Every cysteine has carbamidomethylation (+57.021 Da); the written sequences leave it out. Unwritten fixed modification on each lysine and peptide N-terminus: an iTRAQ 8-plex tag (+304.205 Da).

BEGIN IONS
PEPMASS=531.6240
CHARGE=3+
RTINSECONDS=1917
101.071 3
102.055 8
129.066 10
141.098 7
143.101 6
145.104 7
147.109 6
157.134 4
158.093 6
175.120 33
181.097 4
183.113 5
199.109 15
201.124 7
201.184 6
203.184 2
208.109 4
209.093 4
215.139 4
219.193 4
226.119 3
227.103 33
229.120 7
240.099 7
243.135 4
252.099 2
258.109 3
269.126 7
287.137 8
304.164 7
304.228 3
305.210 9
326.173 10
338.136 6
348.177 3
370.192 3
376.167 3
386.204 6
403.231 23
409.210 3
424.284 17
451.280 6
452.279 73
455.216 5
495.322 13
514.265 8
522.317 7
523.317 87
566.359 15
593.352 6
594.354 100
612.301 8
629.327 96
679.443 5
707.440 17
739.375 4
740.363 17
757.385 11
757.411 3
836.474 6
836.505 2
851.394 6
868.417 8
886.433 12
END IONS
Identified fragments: 175.120: y1, 304.164: y2, 403.231: y3, 629.327: y5, 757.385: y6, 886.433: y7, 452.279: b1, 523.317: b2, 594.354: b3, 707.440: b4, 836.474: b5, 158.093: y1-NH3, 287.137: y2-NH3, 386.204: y3-NH3, 514.265: y4-H2O, 612.301: y5-NH3, 739.375: y6-H2O, 740.363: y6-NH3, 370.192: y6-H2O²⁺, 868.417: y7-H2O, 424.284: a1, 495.322: a2, 566.359: a3, 679.443: a4, 199.109: int(PE-CO), 201.124: int(EV-CO), 209.093: int(PE-H2O), 215.139: int(LE-CO), 226.119: int(QP), 227.103: int(PE), 229.120: int(EV), 240.099: int(EQ-H2O), 243.135: int(LE), 258.109: int(EQ), 326.173: int(PEV), 455.216: int(PEVE), 101.071: imm(Q), 102.055: imm(E)
Top candidate: FAALEQPEVER [secure, 99%]
Modifications: only the fixed ones; Elemental formula: C64[13C]7H113N18[15N]O22; Monoisotopic mass: 1591.8513 Da; Precursor error: -0.7 ppm; Backbone bonds with an ion: 9 of 10; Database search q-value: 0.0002; Source protein: Microtubule-associated protein (MAP2, A0ABI7YUH5); Taxon: Felis catus; Measured neutral mass: 1591.850 Da; Order not shown by the fragments: P7-E8

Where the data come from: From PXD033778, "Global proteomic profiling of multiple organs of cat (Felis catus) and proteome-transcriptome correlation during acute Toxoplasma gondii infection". Organism(s): Felis catus. Recorded for this sample: time: 7 days post-infection. Proteolytic enzyme: trypsin. Analysis was carried out on TripleTOF 5600.